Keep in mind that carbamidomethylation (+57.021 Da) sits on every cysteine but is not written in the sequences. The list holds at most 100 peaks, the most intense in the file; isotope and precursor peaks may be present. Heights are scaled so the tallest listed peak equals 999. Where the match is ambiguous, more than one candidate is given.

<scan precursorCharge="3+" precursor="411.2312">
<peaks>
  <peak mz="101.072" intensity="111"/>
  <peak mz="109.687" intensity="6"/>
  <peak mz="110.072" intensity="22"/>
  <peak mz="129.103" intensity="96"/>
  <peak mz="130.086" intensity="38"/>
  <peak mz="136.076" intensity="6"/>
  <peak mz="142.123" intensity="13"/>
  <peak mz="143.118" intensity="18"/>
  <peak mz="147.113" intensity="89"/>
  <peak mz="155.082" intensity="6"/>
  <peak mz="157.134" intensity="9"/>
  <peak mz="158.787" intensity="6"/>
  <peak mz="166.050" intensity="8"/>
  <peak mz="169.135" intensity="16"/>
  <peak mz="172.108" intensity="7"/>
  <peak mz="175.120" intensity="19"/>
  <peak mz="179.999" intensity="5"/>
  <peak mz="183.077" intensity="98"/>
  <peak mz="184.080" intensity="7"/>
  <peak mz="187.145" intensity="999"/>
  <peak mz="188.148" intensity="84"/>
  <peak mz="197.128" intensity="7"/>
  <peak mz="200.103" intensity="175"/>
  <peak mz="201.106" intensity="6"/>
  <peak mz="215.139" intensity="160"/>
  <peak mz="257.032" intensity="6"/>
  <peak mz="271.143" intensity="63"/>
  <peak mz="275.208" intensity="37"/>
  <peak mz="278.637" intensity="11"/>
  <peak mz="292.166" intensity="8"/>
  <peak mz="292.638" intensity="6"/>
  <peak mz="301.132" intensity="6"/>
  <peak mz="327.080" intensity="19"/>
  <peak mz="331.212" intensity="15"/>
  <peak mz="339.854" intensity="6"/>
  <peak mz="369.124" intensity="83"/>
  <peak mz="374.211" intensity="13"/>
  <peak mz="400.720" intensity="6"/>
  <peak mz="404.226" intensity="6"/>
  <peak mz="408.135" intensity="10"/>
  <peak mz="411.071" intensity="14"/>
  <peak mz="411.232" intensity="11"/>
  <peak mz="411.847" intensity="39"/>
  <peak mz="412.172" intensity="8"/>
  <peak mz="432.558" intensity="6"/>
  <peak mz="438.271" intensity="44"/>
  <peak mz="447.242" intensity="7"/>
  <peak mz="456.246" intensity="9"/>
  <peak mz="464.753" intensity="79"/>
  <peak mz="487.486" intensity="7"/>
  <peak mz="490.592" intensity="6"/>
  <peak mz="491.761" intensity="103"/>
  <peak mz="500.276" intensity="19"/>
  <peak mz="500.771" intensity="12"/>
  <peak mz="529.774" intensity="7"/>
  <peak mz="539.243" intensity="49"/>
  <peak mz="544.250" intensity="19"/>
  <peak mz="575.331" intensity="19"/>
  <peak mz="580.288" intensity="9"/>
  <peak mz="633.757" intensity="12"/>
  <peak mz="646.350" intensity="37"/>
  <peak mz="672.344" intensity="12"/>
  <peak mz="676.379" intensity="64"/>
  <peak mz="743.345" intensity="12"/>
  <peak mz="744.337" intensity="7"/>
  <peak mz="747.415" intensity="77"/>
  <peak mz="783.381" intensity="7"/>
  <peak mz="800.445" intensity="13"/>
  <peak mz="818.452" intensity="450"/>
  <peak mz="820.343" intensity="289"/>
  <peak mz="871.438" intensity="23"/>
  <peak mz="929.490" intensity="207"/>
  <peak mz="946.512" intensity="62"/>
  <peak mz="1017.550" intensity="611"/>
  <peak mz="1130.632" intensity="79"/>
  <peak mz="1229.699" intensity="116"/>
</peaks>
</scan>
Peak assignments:
ion	m/z
y(1) +K	147.113
y(2) +K	275.208
y(3) +Y	438.271
y(4) +H	575.331
y(5) +T	676.379
y(6) +A	747.415
y(6)^2	374.211
y(7) +A	818.452
y(8) +Q	946.512
y(9) +A	1017.550
y(9)^3	339.854
y(10) +L	1130.632
b(2) +TL	215.139
y(1)-H2O	129.103
y(1)-NH3	130.086
y(7)-H2O	800.445
y(7)-H2O^2	400.720
y(8)-NH3	929.490
y(8)-H2O^2	464.753
y(9)-H2O^2	500.276
b(2)-H2O	197.128
a(2)	187.145
p^3	411.232
int AQ-CO	172.108
int AQ	200.103
int AQA	271.143
int YK	292.166
int HY	301.132
imm(Q)	101.072
imm(H)	110.072
imm(Y)	136.076
a(2) M+1	188.148
int AQ M+1	201.106
ID: TLAQAATHYKK
Confidence: secure
Calculated mass: 1230.6721 Da
Precursor error: -0.2 ppm
Bonds covered: 10 of 10
Protein: Methyl-accepting chemotaxis protein II (tar, P07017)
Species: Escherichia coli
Neutral mass: 1230.672 Da
Residues the ladder does not order: none

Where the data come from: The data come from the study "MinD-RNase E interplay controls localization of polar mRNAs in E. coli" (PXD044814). Organism of origin: Escherichia coli. Conditions of this sample: strain: chi1488 (minicell-producing); material: minicells (cell poles); extract: anti-GFP pull-down of MS2-GFP-bound RNA, on-bead tryptic digest. The protein sample was treated with trypsin for digestion. Note that the instrument was Q Exactive Plus. The peak lists were processed by MaxQuant, which moves fragments of known charge to their 1+ m/z.